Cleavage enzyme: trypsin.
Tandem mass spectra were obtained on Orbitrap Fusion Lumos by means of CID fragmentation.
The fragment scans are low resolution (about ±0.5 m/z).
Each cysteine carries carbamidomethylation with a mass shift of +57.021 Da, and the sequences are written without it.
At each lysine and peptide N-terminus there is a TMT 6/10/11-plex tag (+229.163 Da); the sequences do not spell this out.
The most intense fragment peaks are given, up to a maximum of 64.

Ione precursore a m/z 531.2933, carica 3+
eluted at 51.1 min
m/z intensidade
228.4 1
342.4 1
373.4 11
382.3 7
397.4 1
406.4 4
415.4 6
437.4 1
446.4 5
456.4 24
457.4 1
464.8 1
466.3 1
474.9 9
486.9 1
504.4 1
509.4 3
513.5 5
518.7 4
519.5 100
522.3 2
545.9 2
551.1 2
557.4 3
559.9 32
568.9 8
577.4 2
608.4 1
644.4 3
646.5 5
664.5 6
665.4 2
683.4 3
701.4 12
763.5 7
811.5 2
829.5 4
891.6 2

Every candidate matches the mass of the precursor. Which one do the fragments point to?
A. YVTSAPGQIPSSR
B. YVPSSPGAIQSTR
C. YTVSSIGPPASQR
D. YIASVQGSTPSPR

D

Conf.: 99%
Labelled peaks:
* 559.9 = b9-H2O++
* 456.4 = y4+
* 701.4 = y7+
* 373.4 = b5-H2O++
* 474.9 = b7++
* 568.9 = b9++
* 763.5 = b5+
* 382.3 = b5++
* 415.4 = y8++
* 664.5 = b4+
* 446.4 = b6++
* 646.5 = b4-H2O+
* 406.4 = y8-H2O++
* 829.5 = y8+
* 683.4 = y7-H2O+
* 557.4 = y5+
* 509.4 = b8-H2O++
* 644.4 = y6+
* 891.6 = b6+
* 665.4 = b4+ M+1
* 457.4 = y4+ M+1